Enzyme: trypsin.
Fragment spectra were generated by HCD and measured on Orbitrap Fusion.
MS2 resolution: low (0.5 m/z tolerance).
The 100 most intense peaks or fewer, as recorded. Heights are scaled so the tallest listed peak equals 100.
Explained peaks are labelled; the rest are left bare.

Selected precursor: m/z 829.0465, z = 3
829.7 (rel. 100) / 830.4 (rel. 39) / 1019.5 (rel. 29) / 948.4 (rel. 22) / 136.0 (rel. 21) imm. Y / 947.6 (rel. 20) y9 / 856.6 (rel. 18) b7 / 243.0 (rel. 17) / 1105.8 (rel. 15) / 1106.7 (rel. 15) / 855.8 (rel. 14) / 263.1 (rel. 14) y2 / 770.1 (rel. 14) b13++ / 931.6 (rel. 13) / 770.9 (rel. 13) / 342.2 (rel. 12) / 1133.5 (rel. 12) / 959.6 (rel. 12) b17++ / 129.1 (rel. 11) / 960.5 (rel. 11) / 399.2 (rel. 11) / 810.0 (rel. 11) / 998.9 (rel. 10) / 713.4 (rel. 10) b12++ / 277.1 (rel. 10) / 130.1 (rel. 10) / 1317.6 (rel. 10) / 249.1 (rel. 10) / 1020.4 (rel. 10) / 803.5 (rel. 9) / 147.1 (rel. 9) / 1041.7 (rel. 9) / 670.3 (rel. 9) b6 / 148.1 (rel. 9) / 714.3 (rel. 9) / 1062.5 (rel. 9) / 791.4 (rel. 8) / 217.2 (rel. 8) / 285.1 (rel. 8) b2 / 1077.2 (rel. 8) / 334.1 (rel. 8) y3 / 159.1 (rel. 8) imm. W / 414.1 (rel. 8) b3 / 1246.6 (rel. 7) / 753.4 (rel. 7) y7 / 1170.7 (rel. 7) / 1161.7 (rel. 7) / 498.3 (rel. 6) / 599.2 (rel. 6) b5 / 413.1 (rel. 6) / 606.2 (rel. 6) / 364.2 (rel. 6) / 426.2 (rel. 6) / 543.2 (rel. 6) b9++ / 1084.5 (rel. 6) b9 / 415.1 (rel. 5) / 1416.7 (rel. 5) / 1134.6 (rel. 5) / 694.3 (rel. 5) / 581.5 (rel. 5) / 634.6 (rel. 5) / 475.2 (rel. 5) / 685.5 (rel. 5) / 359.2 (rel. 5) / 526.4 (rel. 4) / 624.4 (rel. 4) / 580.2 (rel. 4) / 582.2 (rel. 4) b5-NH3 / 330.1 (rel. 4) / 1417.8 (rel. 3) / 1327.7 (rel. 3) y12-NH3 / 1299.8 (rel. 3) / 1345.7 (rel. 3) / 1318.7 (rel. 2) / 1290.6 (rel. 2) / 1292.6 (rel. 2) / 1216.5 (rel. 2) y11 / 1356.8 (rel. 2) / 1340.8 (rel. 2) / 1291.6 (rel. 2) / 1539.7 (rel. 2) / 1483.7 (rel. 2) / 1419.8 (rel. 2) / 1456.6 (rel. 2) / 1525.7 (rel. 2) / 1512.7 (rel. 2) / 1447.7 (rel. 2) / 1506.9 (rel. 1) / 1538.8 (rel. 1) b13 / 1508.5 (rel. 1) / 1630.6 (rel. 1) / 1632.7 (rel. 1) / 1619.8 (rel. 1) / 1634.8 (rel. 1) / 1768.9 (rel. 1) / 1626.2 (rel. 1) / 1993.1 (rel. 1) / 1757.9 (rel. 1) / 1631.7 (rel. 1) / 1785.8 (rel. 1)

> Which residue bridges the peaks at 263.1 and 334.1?
Here the gap is 71.0, a match for alanine (A) with its residue mass of 71.0.

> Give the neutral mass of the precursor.
Subtract 1.00728 from the m/z and multiply the result by 3: 2484.118 Da.

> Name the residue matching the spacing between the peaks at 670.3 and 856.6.
Delta = 186.3; match: tryptophan (W) (residue mass 186.1).

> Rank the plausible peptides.
M[+15.9949]HENAAWLDGQRLPPQGYAADE
Match probability: 0.99